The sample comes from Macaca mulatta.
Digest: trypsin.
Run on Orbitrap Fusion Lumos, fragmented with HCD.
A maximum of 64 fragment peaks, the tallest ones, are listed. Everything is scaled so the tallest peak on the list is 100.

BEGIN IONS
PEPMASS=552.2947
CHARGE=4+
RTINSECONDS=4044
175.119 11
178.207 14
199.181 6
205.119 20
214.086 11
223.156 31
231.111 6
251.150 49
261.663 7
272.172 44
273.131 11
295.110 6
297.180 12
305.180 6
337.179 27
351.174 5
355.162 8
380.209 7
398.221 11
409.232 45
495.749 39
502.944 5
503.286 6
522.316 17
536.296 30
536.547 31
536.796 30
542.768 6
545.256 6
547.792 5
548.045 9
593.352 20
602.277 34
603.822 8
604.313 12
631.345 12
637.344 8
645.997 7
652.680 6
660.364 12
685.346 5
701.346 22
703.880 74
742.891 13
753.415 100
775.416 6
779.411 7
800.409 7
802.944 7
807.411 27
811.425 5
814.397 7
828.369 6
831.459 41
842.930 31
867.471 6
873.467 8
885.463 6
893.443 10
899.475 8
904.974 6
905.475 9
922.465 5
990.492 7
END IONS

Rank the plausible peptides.
#1 HLFM[+15.9949]GVVSLRSPSGEALHPR - secure

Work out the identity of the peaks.
y14++ (753.415), y13++ (703.880), b2+ (251.150), y3+ (409.232), y2+ (272.172), y16++ (831.459), b5+ (602.277), a2+ (223.156), precursor-CH4SO++++ M+1 (536.547), b16++ (842.930), precursor-CH4SO++++ M+2 (536.796), precursor-CH4SO++++ (536.296), b15++ (807.411), b6+ (701.346), y5+ (593.352), y3++ (205.119), y4+ (522.316), b14++ (742.891), y5++ (297.180), y12++ (660.364), b4++ (273.131), y1+ (175.119), b3+ (398.221), y17++ M+1 (905.475), precursor-NH3++++ (548.045), y11++ (603.822), b17++ (899.475), b6-CH4SO+ (637.344), y7+ (779.411), y15++ (802.944), y4++ (261.663), b7+ (800.409), b3-H2O+ (380.209), y18+++ (652.680), int. FM[+15.9949] (295.110), b4+ (545.256), y17++ (904.974), precursor-H2O++++ (547.792), b6++ (351.174)

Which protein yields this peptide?
Alpha-2-HS-glycoprotein (EGK_11811, G7MJ30), residues 319 to 338 (other genes whose proteins hold it: 1).

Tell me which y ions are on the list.
y1, y2, y3, y4, y5, y7, y11, y12, y13, y14, y15, y16, y17 and y18.